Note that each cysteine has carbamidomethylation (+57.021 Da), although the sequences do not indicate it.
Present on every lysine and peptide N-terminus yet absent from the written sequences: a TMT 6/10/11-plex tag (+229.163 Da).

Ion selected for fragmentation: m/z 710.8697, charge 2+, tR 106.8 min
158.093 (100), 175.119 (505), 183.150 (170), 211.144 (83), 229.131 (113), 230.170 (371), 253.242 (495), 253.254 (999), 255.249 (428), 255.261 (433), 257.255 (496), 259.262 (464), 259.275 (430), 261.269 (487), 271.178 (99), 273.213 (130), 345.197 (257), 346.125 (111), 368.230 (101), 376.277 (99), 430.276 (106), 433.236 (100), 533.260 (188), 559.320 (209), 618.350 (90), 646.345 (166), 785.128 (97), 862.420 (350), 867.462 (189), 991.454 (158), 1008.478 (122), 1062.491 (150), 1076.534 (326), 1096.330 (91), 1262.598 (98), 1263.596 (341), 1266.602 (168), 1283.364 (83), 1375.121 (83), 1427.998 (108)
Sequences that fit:
- DMGITDEALAR (0.99)
Formula: C56[13C]4H102N15[15N]O21S
Calculated mass: 1419.7231 Da
Share of listed intensity explained: 33%
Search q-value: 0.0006
Observed mass: 1419.725 Da
Stretches of unproven order: M2-G3, T5-D6, L9-A10
Labelled peaks: 158.09 is y1-NH3 | 175.12 is y1 | 229.13 is y2-NH3 | 230.17 is tag ion | 345.20 is b1 | 346.13 is internal-TDE | 430.28 is y4 | 533.26 is b3 | 559.32 is y5 | 618.35 is a4 | 646.35 is b4 | 862.42 is b6 | 991.45 is b7 | 1062.49 is b8 | 1076.53 is y10

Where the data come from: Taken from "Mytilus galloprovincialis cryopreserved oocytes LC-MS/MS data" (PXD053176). The sample under study is from Mytilus galloprovincialis. Peptides were generated by digestion with trypsin. The instrument in this experiment was LTQ Orbitrap Elite.